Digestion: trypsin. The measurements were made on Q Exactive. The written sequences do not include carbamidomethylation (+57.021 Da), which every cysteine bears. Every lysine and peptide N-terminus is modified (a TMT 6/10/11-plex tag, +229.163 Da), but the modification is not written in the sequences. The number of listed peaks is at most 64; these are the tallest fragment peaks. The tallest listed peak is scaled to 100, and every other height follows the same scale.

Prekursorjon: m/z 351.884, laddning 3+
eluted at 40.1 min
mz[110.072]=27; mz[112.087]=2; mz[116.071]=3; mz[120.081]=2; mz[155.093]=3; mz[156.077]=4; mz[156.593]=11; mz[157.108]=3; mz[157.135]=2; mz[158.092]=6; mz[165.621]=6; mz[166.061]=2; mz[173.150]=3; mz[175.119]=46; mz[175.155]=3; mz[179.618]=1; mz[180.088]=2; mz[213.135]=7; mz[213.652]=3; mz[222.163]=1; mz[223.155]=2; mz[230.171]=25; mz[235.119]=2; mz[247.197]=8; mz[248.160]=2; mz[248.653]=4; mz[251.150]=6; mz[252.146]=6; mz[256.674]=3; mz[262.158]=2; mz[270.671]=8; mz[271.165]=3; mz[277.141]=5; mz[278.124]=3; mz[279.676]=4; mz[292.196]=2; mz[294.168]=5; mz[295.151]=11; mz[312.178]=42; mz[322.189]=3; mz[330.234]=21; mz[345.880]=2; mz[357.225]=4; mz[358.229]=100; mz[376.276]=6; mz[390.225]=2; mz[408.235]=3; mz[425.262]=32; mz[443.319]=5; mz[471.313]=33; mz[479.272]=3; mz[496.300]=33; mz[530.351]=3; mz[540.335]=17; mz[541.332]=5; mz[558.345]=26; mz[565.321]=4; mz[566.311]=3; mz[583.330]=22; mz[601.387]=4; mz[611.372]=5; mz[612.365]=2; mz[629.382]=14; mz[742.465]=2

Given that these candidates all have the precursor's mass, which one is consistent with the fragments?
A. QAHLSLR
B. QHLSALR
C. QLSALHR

Answer: C

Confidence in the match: confident
Ions assigned:
m/z 175.12: y1
m/z 312.18: y2
m/z 156.59: y2++
m/z 425.26: y3
m/z 213.14: y3++
m/z 496.30: y4
m/z 248.65: y4++
m/z 583.33: y5
m/z 358.23: b1
m/z 471.31: b2
m/z 558.35: b3
m/z 629.38: b4
m/z 742.47: b5
m/z 157.11: y1-H2O
m/z 158.09: y1-NH3
m/z 294.17: y2-H2O
m/z 295.15: y2-NH3
m/z 408.24: y3-NH3
m/z 479.27: y4-NH3
m/z 565.32: y5-H2O
m/z 566.31: y5-NH3
m/z 540.34: b3-H2O
m/z 611.37: b4-H2O
m/z 330.23: a1
m/z 443.32: a2
m/z 530.35: a3
m/z 601.39: a4
m/z 345.88: parent-H2O+++
m/z 223.16: internal-LH-CO
m/z 251.15: internal-LH
m/z 322.19: internal-ALH
m/z 110.07: Imm-H
m/z 112.09: Imm-R-NH3
m/z 230.17: intact tag